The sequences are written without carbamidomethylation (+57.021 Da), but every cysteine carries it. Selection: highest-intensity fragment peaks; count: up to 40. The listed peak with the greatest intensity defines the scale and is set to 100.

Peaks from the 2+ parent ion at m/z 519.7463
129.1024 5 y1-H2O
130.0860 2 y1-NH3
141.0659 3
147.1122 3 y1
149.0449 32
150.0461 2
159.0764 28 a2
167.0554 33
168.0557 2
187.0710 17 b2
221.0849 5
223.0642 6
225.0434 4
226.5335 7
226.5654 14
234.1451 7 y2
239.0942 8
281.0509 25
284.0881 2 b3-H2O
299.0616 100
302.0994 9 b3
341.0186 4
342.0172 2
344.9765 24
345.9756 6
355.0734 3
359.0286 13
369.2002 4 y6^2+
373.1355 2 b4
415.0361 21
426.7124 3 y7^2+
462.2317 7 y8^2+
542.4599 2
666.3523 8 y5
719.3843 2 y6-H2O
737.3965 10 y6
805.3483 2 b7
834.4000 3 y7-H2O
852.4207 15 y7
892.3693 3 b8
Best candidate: DADAFRESK [confident]
Elemental formula: C43H67N13O17; Monoisotopic mass: 1037.4778 Da; Mass error: +0.2 ppm; Explained intensity: 29%; Bond coverage: 6 of 8; Observed mass: 1037.478 Da

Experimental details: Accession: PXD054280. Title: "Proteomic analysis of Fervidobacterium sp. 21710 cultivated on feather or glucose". Conditions of this sample: organism: Fervidobacterium sp; strain: DSM 21710; genome: CP126500. Peptides were generated by digestion with trypsin. Acquisition was done on Orbitrap Exploris 480.